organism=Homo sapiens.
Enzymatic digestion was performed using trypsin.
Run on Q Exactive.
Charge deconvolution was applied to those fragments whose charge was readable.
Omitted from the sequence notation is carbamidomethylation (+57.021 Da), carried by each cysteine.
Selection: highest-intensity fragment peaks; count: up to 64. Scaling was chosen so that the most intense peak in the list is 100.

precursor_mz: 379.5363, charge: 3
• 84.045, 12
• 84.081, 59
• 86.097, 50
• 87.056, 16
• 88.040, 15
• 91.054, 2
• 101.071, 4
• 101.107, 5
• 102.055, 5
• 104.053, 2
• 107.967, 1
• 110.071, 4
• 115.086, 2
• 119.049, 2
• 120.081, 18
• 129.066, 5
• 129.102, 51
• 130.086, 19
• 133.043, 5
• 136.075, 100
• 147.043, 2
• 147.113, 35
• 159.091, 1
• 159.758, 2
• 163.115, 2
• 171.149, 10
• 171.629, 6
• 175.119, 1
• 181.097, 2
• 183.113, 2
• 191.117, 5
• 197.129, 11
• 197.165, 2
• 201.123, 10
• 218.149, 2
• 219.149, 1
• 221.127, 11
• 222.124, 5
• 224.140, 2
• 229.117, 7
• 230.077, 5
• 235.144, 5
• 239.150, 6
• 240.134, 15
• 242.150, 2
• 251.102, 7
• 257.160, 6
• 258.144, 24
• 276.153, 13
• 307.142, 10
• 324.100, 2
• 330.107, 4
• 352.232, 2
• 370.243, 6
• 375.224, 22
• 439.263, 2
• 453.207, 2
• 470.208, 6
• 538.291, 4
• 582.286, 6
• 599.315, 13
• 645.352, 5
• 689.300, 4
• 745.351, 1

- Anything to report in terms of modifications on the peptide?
  Negative.

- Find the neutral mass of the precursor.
  The neutral mass is 1135.587 Da, from (m/z − 1.00728) × 3.

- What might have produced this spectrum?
  KQINDYVEK - confident

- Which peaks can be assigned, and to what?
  {"84.05": "E-H2O immonium", "84.08": "K-NH3 immonium", "86.10": "L/I immonium", "87.06": "N immonium", "88.04": "D immonium", "101.07": "Q immonium", "101.11": "a1", "102.06": "E immonium", "120.08": "b2-H2O^2+", "129.10": "y1-H2O", "130.09": "y1-NH3", "136.08": "Y immonium", "147.11": "y1", "201.12": "internal VE-CO", "229.12": "internal VE", "230.08": "internal ND", "239.15": "b2-H2O", "240.13": "b2-NH3", "242.15": "internal QI", "257.16": "b2", "258.14": "y2-H2O", "276.15": "y2", "352.23": "b3-H2O", "370.24": "b3", "375.22": "y3", "538.29": "y4", "582.29": "b5-NH3", "599.32": "b5", "745.35": "b6-NH3"}

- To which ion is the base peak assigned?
  The ion at m/z 136.075 is Y immonium, corresponding to the immonium ion of tyrosine.

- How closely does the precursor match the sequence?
  We calculate m/z 379.5364, so the error is -0.2 ppm.

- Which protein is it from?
  Alpha-1-antitrypsin (SERPINA1, P01009), residues 179 to 187.

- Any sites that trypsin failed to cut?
  1; cleavage was missed after K1.